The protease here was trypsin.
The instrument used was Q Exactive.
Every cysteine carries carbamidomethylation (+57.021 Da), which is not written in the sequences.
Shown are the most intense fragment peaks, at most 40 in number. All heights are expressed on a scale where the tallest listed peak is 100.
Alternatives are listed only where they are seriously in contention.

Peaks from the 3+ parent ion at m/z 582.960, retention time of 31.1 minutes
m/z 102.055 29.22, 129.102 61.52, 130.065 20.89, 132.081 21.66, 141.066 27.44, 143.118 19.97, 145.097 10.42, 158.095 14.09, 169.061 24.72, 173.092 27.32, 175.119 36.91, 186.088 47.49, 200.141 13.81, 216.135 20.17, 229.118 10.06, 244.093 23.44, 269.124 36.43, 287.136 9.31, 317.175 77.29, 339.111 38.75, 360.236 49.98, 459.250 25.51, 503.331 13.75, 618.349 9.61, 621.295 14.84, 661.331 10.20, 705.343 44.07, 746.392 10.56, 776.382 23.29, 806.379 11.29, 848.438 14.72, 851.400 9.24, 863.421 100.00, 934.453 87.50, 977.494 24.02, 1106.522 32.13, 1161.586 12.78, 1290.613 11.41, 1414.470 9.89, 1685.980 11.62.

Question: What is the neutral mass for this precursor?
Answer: Using (m/z − 1.00728) × 3, the mass is 1745.858 Da.

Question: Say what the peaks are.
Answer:
102.055  Imm-E
145.097  internal TA-CO
158.095  a2
169.061  b2-NH3
173.092  internal TA
175.119  y1
186.088  b2
229.118  internal VE
244.093  internal EN
269.124  b3-H2O
287.136  b3
360.236  y3
705.343  y6
776.382  y7
863.421  y8
934.453  y9
1161.586  y11
1290.613  y12

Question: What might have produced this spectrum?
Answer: ANTAVENLASATEDGKR [99%]